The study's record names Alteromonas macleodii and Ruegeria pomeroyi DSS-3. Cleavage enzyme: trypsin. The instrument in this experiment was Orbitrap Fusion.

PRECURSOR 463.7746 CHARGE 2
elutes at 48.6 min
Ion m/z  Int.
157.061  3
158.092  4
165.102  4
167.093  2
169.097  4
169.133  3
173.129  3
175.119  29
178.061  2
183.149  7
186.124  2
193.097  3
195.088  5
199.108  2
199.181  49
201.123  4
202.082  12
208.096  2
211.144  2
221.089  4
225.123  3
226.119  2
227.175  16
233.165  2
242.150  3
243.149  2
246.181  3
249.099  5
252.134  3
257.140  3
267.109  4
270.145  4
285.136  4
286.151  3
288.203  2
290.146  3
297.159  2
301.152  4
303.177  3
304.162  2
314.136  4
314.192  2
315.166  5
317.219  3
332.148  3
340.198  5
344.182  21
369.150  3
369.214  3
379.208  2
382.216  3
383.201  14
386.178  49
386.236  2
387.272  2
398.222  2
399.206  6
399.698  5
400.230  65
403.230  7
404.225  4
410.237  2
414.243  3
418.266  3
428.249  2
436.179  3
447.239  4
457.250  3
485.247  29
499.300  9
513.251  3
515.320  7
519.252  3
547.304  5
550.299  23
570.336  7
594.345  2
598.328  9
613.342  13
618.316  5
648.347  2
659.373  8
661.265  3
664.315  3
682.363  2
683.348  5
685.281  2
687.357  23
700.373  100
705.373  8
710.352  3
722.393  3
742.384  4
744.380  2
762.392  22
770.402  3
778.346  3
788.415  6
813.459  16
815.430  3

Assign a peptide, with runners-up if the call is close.
ILSNVPAGR
ID confidence: 99%

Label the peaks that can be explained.
175.119 [y1], 303.177 [y3], 400.230 [y4], 499.300 [y5], 613.342 [y6], 700.373 [y7], 813.459 [y8], 227.175 [b2], 428.249 [b4], 158.092 [y1-NH3], 286.151 [y3-NH3], 383.201 [y4-NH3], 682.363 [y7-H2O], 683.348 [y7-NH3], 410.237 [b4-H2O], 199.181 [a2], 169.097 [int(PA)], 173.129 [int(LS-CO)], 201.123 [int(LS)], 202.082 [int(SN)], 226.119 [int(PAG)], 301.152 [int(SNV)], 315.166 [int(LSN)]

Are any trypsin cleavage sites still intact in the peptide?
It has none.

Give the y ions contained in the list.
y1, y3, y4, y5, y6, y7 and y8.